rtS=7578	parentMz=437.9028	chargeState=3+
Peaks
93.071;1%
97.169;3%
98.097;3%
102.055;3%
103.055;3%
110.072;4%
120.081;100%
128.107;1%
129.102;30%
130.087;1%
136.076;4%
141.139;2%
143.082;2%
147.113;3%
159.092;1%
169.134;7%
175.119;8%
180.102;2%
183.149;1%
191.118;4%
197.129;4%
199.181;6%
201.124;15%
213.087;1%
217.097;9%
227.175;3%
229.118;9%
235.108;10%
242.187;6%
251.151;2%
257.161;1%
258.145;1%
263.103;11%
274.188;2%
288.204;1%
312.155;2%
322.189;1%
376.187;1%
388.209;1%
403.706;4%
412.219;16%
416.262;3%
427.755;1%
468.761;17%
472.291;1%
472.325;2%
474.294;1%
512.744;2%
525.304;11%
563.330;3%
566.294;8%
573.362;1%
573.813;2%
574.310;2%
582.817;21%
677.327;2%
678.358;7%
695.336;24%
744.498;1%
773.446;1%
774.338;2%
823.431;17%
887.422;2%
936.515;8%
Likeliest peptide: FDILKEEYVR (very high, 99%)
Modifications: none; Calculated mass: 1310.6871 Da; Precursor error: -0.4 ppm; Explained intensity: 72%; From protein: Insulin-degrading enzyme (Ide, P22817); Position in protein: 632-641; Measured neutral mass: 1310.687 Da; Stretches of unproven order: E7-Y8
Identified fragments: 175.12 (y1), 274.19 (y2), 566.29 (y4), 695.34 (y5), 823.43 (y6), 412.22 (y6^2), 936.52 (y7), 468.76 (y7^2), 525.30 (y8^2), 582.82 (y9^2), 263.10 (b2), 376.19 (b3), 257.16 (y2-NH3), 677.33 (y5-H2O), 403.71 (y6-NH3^2), 573.81 (y9-H2O^2), 235.11 (a2), 199.18 (IL-CO internal), 201.12 (DI-CO internal), 227.18 (IL internal), 229.12 (DI internal), 242.19 (LK internal), 258.15 (KE internal), 102.06 (imm(E)), 120.08 (imm(F)), 136.08 (imm(Y)), 574.31 (y9-H2O^2 iso1)

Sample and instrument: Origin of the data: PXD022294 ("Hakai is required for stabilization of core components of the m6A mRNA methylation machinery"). The sample under study is from Drosophila melanogaster. Conditions of this sample: strain: S2R+; material: cells; genotype: control knockdown (lacZ dsRNA). The sample was digested using trypsin. Note that the data were acquired on Q Exactive Plus with HCD fragmentation.